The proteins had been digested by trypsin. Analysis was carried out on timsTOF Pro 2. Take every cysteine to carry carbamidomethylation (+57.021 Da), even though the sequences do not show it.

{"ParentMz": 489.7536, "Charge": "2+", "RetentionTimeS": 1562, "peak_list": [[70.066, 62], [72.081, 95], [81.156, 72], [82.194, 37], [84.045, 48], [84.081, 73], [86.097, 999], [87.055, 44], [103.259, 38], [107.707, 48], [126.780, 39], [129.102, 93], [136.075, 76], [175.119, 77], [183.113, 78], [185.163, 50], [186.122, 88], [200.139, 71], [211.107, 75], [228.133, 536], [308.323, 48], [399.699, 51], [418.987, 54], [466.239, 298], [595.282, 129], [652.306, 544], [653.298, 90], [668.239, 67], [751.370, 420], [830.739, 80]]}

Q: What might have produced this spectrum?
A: LNVGEGAYR (confidence 0.99)

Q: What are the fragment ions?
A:
m/z 72.081: imm V
m/z 84.045: imm E-H2O
m/z 86.097: imm L/I
m/z 87.055: imm N
m/z 136.075: imm Y
m/z 175.119: y1+
m/z 200.139: a2+
m/z 211.107: b2-NH3+
m/z 228.133: b2+
m/z 466.239: y4+
m/z 595.282: y5+
m/z 652.306: y6+
m/z 751.370: y7+

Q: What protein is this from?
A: Uncharacterized protein (GSPATT00035785001, A0C788), residues 733 to 741 (not unique: other genes encoding it, 1).

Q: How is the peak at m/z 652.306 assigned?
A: The annotation at m/z 652.306 is y6+, which stands for the last 6 residues (GEGAYR), charge 1+.

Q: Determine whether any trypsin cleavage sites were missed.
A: There are none.

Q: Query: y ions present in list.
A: y1, y4, y5, y6 and y7.